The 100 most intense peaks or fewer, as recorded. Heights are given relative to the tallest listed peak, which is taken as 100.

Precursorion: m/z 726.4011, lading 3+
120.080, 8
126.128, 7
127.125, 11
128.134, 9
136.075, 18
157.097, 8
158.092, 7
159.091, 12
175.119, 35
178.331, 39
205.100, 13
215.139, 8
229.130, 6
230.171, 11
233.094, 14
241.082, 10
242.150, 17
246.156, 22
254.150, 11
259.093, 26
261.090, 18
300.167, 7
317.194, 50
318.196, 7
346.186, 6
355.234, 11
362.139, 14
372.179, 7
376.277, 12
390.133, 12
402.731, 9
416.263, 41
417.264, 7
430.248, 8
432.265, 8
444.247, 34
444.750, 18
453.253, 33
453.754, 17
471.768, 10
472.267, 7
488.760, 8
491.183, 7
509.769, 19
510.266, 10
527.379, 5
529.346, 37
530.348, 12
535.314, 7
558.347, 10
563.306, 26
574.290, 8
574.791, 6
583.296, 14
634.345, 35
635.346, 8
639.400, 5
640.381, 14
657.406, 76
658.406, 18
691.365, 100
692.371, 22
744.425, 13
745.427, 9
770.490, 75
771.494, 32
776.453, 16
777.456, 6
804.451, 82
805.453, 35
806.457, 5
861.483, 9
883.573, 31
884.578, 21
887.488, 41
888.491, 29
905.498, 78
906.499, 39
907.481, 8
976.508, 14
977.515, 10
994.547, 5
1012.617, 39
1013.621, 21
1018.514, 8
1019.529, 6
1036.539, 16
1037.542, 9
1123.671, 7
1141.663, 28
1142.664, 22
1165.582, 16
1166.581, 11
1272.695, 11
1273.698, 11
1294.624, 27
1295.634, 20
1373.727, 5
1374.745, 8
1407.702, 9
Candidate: [TMT6plex]-TTMAGLTMEELIQLVAAR (very strong)
Formula: C91[13C]4H166N23[15N]O29S2
Calculated monoisotopic mass: 2176.1799 Da
Bonds covered: 16 of 17
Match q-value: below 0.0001
From protein: RING finger protein 214 (RNF214, Q8ND24)
Protein positions: 586-603
Protein's organism: Homo sapiens
Measured neutral mass: 2176.181 Da
Stretches of unproven order: T1-T2
Explained peaks: reporter ion at 126.128 | reporter ion at 127.125 | reporter ion at 128.134 | y1-NH3 at 158.092 | y1 at 175.119 | TM-CO internal at 205.100 | LT internal at 215.139 | y2-NH3 at 229.130 | tag ion at 230.171 | TM internal at 233.094 | EE-H2O internal at 241.082 | IQ internal at 242.150 | y2 at 246.156 | EE internal at 259.093 | ME internal at 261.090 | y3-NH3 at 300.167 | y3 at 317.194 | y3 isotope at 318.196 | LIQ internal at 355.234 | TME internal at 362.139 | EEL internal at 372.179 | MEE internal at 390.133 | y4 at 416.263 | y4 isotope at 417.264 | b2 at 432.265 | TMEE internal at 491.183 | y5 at 529.346 | y5 isotope at 530.348 | a3 at 535.314 | b3 at 563.306 | b4 at 634.345 | b4 isotope at 635.346 | y6-NH3 at 640.381 | y6 at 657.406 | y6 isotope at 658.406 | b5 at 691.365 | b5 isotope at 692.371 | y7 at 770.490 | y7 isotope at 771.494 | a6 at 776.453 | a6 isotope at 777.456 | b6 at 804.451 | b6 isotope at 805.453 | b6 2nd isotope at 806.457 | y8 at 883.573 | y8 isotope at 884.578 | b7-H2O at 887.488 | b7-H2O isotope at 888.491 | b7 at 905.498 | b7 isotope at 906.499 | y9 at 1012.617 | y9 isotope at 1013.621 | b8 at 1036.539 | b8 isotope at 1037.542 | y10 at 1141.663 | y10 isotope at 1142.664 | b9 at 1165.582 | b9 isotope at 1166.581 | y11 at 1272.695 | y11 isotope at 1273.698 | b10 at 1294.624 | b10 isotope at 1295.634 | b11 at 1407.702

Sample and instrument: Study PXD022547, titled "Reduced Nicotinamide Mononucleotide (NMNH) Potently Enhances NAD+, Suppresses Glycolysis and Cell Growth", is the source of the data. Source organism: Homo sapiens. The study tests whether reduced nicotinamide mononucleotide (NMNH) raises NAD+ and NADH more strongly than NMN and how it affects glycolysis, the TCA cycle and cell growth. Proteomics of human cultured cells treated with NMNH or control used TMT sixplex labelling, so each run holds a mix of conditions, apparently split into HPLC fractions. Proteins were digested with trypsin. Fragmentation was carried out by HCD, with Orbitrap Fusion Lumos as the instrument.